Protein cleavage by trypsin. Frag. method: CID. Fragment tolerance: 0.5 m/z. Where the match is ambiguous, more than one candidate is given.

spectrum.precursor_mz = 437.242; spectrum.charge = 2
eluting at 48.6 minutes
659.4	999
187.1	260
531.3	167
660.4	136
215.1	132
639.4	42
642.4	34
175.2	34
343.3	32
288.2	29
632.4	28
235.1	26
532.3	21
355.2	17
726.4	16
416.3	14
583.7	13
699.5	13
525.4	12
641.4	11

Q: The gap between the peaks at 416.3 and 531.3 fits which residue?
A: The gap comes to 115.0. The residue that fits is aspartate (D), residue mass 115.0.

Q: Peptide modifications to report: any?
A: No.

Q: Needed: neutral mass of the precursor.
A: M = (m/z − 1.00728) × 2 = 872.469 Da.

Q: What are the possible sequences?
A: TIQDQLR
Posterior probability: 0.99

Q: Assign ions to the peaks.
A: 175.2 (y1); 288.2 (y2); 416.3 (y3); 531.3 (y4); 659.4 (y5); 215.1 (b2); 343.3 (b3); 699.5 (b6); 641.4 (y5-H2O); 642.4 (y5-NH3); 187.1 (a2); 532.3 (y4 isotope); 660.4 (y5 isotope)

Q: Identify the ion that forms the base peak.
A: Peak at m/z 659.4, assigned y5: the last 5 residues (QDQLR), charge 1+.

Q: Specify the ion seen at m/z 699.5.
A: Identity of m/z 699.5: b6 - the first 6 residues (TIQDQL), charge 1+.